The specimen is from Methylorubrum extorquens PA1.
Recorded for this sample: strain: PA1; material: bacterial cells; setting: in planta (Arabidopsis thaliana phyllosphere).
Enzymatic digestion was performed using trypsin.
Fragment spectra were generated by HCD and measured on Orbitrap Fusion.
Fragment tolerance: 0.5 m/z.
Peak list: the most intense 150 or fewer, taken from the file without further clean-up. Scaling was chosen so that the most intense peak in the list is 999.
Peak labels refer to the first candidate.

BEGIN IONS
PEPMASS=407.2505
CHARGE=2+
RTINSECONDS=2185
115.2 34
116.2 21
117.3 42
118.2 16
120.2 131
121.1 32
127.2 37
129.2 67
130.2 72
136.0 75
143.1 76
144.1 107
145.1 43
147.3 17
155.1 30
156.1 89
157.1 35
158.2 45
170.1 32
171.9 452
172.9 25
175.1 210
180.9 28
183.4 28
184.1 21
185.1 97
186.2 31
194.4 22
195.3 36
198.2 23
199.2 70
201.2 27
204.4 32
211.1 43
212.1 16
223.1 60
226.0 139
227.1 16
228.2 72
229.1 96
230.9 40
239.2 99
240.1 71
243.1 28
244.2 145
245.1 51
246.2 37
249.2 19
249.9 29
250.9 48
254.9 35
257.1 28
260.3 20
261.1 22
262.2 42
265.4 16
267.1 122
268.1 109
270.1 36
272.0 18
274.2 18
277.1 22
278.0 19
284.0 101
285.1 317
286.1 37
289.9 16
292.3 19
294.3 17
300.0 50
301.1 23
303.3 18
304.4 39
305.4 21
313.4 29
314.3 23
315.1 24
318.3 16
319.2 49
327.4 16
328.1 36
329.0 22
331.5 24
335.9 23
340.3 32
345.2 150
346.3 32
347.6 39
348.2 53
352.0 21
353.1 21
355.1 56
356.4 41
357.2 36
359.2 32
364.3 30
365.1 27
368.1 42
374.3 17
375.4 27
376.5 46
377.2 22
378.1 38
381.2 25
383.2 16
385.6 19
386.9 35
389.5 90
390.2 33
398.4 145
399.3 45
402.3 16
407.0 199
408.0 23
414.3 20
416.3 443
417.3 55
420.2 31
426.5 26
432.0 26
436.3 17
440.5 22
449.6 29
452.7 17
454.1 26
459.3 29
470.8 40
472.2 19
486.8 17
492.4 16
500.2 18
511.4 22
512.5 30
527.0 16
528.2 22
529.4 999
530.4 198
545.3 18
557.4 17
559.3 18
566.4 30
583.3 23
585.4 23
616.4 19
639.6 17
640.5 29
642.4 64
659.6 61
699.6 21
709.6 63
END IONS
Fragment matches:
144.1	a2
155.1	b2-NH3
171.9	b2
175.1	y1
229.1	y2-NH3
267.1	b3-H2O
285.1	b3
345.2	y3
381.2	b4-NH3
398.4	precursor-H2O++
416.3	y4
417.3	y4 isotope
529.4	y5
530.4	y5 isotope
642.4	y6
Putative peptide: NGILAVAR
Chance of being right: 99%
Other possibilities: none in contention
PTMs: none | Mass error: -0.5 ppm | Share of listed intensity explained: 40% | Bonds covered: 5 of 7 | Precursor neutral mass: 812.486 Da | Order not fixed by the main ion series: N1-G2, V6-A7